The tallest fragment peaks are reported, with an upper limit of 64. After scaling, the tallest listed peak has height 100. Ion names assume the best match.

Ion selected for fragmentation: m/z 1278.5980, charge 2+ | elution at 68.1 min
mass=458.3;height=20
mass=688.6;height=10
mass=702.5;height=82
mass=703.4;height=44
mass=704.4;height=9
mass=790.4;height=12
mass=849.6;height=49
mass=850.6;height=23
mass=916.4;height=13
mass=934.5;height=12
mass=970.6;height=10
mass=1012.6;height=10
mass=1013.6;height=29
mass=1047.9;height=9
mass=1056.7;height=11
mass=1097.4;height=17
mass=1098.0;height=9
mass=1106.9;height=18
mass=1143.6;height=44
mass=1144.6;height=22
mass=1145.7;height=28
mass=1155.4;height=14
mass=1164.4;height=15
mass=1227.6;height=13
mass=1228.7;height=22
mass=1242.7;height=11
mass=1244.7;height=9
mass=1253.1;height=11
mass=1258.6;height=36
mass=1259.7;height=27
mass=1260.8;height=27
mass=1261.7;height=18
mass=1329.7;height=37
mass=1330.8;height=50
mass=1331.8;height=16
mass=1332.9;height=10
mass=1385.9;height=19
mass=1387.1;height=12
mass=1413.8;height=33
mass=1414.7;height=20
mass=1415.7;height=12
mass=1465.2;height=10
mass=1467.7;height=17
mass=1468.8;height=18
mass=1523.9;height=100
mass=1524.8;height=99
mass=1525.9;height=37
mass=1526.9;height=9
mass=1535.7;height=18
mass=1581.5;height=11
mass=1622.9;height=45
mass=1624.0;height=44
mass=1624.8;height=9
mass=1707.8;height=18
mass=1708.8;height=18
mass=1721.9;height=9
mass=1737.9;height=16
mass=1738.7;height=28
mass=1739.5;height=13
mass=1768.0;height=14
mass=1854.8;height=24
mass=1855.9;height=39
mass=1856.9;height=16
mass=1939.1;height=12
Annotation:
458.3  y4
702.5  y6
849.6  y7
1012.6  y8
1143.6  y9
1258.6  y10
1329.7  y11
1523.9  y13
1622.9  y14
1737.9  y15
1056.7  y19^2
934.5  b9
1227.6  b12
1413.8  b14
1707.8  b16
1854.8  b17
916.4  b9-18
703.4  y6 13C
850.6  y7 13C
1144.6  y9 13C
1259.7  y10 13C
1414.7  b14 13C
1524.8  y13 13C
1624.0  y14 13C
1708.8  b16 13C
Suggested sequence: VMDVSSSLDVGHADMYFPFPSVR
ID confidence: 99%
Modified residues: none
Elemental formula: C114H170N28O35S2
Calculated mass: 2555.1825 Da
Precursor mass error: -0.4 ppm
Cleavages seen: 11 of 22
Protein match: Methyltransferase type 11 domain-containing protein (Tb09.211.4450, Q38D66)
Residues: 219-241
Precursor neutral mass: 2555.181 Da

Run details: The material is from Trypanosoma brucei brucei TREU927. Experimental condition: strain: TREU927; material: affinity-purified mitoribosomal small subunit assembly intermediate. The protein sample was treated with trypsin for digestion. The instrument in this experiment was LTQ Orbitrap Elite. Expect fragment mass errors of up to 0.5 m/z.